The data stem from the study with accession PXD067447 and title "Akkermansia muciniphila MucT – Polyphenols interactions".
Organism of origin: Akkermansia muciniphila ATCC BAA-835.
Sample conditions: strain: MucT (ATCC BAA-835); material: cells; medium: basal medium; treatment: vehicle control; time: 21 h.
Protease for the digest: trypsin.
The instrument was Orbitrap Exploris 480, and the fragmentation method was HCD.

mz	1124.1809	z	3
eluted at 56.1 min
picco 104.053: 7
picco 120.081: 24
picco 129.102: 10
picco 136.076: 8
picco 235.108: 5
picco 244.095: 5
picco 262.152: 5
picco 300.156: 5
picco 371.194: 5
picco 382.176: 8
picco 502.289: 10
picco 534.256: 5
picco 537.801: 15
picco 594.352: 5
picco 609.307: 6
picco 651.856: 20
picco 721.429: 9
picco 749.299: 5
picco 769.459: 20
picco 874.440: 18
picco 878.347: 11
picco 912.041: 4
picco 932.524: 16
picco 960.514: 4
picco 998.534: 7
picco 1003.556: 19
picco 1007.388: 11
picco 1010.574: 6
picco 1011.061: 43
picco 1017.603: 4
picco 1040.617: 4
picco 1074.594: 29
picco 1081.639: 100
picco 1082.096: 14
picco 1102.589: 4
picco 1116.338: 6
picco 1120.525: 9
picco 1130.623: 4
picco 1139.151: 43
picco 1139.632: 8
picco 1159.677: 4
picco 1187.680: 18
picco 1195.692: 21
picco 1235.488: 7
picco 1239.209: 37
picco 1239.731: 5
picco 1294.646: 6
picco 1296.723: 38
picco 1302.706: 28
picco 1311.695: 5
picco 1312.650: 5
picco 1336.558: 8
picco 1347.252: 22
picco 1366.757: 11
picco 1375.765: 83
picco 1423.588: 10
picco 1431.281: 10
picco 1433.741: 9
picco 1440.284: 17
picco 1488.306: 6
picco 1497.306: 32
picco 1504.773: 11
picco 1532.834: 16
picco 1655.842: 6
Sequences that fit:
* AYFLNPETFGTAPMFFLSTDLEENDEESR | 0.90
Mass error: +5.5 ppm | Bond coverage: 10 of 28 | Species: Akkermansia muciniphila | Stretches of unproven order: A1-Y2, L4-N5, P6-L17, D20-L21, N24-E27, S28-R29
Fragment matches: y2 at 262.152; y6 at 749.299; y7 at 878.347; y8 at 1007.388; y10 at 1235.488; y11 at 1336.558; y12 at 1423.588; b2 at 235.108; b3 at 382.176; b5 at 609.307; imm(M) at 104.053; imm(F) at 120.081; imm(Y) at 136.076